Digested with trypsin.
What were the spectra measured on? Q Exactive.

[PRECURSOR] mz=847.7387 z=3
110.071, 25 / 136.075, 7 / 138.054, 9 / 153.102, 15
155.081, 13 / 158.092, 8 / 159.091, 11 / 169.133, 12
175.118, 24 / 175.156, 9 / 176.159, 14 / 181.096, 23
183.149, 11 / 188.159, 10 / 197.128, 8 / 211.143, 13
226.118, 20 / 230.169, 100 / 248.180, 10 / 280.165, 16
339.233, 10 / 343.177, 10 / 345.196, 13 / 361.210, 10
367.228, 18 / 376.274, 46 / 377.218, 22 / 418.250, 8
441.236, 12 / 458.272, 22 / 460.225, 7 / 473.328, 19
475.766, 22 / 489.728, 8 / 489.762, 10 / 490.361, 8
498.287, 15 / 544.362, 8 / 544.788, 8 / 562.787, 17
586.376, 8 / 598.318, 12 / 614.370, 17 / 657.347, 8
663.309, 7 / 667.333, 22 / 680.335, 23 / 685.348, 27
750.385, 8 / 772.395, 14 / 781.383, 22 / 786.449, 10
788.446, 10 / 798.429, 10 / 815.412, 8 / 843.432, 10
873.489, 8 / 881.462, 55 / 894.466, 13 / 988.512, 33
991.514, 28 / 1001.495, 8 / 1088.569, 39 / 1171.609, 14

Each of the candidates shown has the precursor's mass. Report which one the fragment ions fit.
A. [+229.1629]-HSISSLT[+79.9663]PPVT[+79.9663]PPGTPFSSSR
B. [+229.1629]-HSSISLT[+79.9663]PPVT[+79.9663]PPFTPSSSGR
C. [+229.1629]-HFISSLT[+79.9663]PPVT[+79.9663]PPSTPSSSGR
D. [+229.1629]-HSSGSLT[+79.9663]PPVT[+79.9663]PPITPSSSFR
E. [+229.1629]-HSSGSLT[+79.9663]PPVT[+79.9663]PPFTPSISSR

[+229.1629]-HSSGSLT[+79.9663]PPVT[+79.9663]PPITPSSSFR, candidate D. Matched b and y ions stand at 4 for A, 2 for B, 2 for C, 12 for D and 10 for E.

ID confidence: 0.99
Annotation: 175.118: y1 +R; 680.335: y6; 781.383: y7 +T; 894.466: y8 +I; 991.514: y9 +P; 1088.569: y10 +P; 544.788: y10++; 367.228: b1 +[+229.1629]-H; 598.318: b4 +SSG; 685.348: b5 +S; 343.177: b5++; 798.429: b6 +L; 158.092: y1-NH3; 663.309: y6-NH3; 1171.609: y11-H3PO4; 667.333: b5-H2O; 881.462: b7-H3PO4; 441.236: b7-H3PO4++; 489.762: b8-H3PO4++; 339.233: a1; 657.347: a5; 110.071: immonium H; 230.169: intact tag